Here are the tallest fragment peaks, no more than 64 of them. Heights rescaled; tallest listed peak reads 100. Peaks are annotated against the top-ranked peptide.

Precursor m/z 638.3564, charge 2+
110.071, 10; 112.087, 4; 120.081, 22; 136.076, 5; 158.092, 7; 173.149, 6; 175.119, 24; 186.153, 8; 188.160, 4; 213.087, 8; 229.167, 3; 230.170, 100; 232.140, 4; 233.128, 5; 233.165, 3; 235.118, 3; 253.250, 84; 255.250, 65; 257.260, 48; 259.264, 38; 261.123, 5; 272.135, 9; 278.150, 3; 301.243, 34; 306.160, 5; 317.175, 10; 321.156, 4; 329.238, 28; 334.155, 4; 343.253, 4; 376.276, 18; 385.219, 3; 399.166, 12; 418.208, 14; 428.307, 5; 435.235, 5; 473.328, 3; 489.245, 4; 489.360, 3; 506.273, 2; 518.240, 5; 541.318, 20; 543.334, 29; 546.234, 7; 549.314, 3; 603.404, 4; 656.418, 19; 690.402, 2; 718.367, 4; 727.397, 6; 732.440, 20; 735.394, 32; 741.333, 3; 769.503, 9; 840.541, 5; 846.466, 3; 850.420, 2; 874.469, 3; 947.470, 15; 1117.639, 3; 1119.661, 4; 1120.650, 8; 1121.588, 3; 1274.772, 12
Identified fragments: 175.119 y1 +R, 549.314 y4 +FLN, 735.394 y5 +W, 850.420 y6 +D, 947.470 y7 +P, 329.238 b1 +[TMT6plex]-V, 541.318 b3 +PD, 727.397 b4 +W, 874.469 b5 +F, 158.092 y1-NH3, 272.135 y2-NH3, 385.219 y3-NH3, 718.367 y5-NH3, 301.243 a1, 846.466 a5, 399.166 internal-PDW, 546.234 internal-PDWF, 112.087 immonium R-NH3, 120.081 immonium F, 230.170 intact tag
Rank 1: [TMT6plex]-VPDWFLNR (0.99)
Modifications: a TMT 6/10/11-plex tag on the N-terminus; Molecular formula: C58[13C]4H91N14[15N]O14; Intensity explained: 40%; Measured neutral mass: 1274.698 Da
Likely co-fragmented peptide: [TMT6plex]-VVDLLAPYR (2+), giving 428.307 b2, 435.235 y3, 506.273 y4, 543.334 b3, 656.418 b4, 732.440 y6, 769.503 b5, 840.541 b6

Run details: organism=Lathyrus oleraceus subsp. oleraceus. Sample details: material: seed protein isolate. Cleaved with trypsin. The instrument in this experiment was Q Exactive.